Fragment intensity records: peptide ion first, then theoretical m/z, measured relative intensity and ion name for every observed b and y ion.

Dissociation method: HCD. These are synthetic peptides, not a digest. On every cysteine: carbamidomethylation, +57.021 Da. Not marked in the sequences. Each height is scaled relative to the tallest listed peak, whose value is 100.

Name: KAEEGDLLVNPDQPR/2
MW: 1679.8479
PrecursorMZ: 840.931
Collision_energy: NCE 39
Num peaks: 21
175.119 29 y1
200.139 9 b2
272.172 36 y2
329.182 10 b3
400.230 100 y3
458.225 3 b4
515.246 7 b5
612.310 43 y5
630.273 10 b6
726.353 34 y6
743.357 5 b7
825.421 35 y7
856.441 4 b8
938.505 30 y8
955.509 1 b9
1051.589 35 y9
1166.605 5 b11
1223.638 21 y11
1352.680 10 y12
1481.723 7 y13
1552.760 9 y14

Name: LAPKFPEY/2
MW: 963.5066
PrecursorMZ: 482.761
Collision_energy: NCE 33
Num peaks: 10
182.081 94 y1
185.128 38 b2
311.124 5 y2
390.700 67 y6^2
408.177 100 y3
555.245 55 y4
557.345 9 b5
683.340 15 y5
780.393 76 y6
783.440 3 b7

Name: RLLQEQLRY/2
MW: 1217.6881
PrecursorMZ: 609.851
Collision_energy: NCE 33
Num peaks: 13
182.081 67 y1
320.692 8 b5^2
383.277 22 b3
511.335 40 b4
519.314 100 b8^2
579.325 38 y4
640.378 70 b5
708.367 15 y5
768.436 80 b6
836.426 23 y6
881.520 48 b7
949.510 45 y7
1062.594 48 y8

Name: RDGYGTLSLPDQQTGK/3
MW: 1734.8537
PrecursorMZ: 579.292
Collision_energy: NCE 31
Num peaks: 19
147.113 4 y1
204.134 3 y2
305.182 5 y3
325.648 3 b6^2
387.193 46 y7^2
425.706 6 b8^2
433.241 4 y4
443.735 3 y8^2
492.220 4 b4
549.242 9 b5
561.299 11 y5
650.289 30 b6
676.326 13 y6
763.373 13 b7
773.379 100 y7
850.405 28 b8
886.463 5 y8
963.489 10 b9
973.495 7 y9

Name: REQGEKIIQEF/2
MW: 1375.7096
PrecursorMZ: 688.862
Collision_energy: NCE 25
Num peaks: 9
166.086 14 y1
423.187 29 y3
536.271 14 y4
541.801 43 b9^2
600.274 29 b5
606.323 100 b10^2
728.369 29 b6
841.453 43 b7
954.537 71 b8

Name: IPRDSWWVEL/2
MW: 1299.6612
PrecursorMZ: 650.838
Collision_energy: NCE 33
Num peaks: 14
132.102 15 y1
261.145 8 y2
360.213 3 y3
367.245 3 b3
378.195 1 b6^2
471.235 9 b7^2
482.272 3 b4
520.769 1 b8^2
569.304 5 b5
755.383 42 b6
941.463 100 b7
1040.531 55 b8
1169.574 15 b9
1187.584 7 y9

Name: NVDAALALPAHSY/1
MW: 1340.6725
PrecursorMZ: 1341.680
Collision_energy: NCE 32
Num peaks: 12
214.119 7 b2
329.146 6 b3
400.183 12 b4
406.172 47 y3
471.220 28 b5
477.209 6 y4
574.262 100 y5
584.304 21 b6
655.341 30 b7
687.346 21 y6
758.383 10 y7
768.425 6 b8

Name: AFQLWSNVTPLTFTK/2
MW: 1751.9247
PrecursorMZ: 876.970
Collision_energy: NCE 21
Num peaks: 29
147.113 4 y1
219.113 8 b2
248.160 12 y2
347.171 66 b3
395.229 17 y3
460.255 50 b4
496.277 15 y4
609.361 2 y5
646.335 44 b5
647.346 11 y11^2
703.888 4 y12^2
706.413 77 y6
733.367 15 b6
767.917 30 y13^2
807.461 70 y7
841.451 3 y14^2
847.410 5 b7
906.529 18 y8
946.478 33 b8
1020.572 32 y9
1047.526 30 b9
1107.604 100 y10
1257.663 5 b11
1293.684 70 y11
1358.710 4 b12
1406.768 27 y12
1505.779 3 b13
1534.826 1 y13
1606.826 2 b14

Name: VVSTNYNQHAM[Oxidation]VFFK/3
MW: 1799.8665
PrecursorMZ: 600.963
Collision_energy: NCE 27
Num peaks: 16
147.113 5 y1
199.144 28 b2
286.176 2 b3
294.181 8 y2
441.250 5 y3
540.318 2 y4
569.279 3 y9^2
650.811 7 y10^2
687.353 2 y5
707.832 11 y11^2
758.356 13 y12^2
801.872 100 y13^2
851.406 12 y14^2
895.449 5 y7
1023.508 2 y8
1137.551 4 y9

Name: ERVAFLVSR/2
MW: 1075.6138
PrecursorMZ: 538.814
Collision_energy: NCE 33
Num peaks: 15
175.119 47 y1
262.151 8 y2
286.151 15 b2
358.708 1 b6^2
361.219 8 y3
385.219 2 b3
456.257 3 b4
474.303 100 y4
603.325 11 b5
621.372 17 y5
692.409 26 y6
716.409 21 b6
791.477 31 y7
815.477 14 b7
902.509 7 b8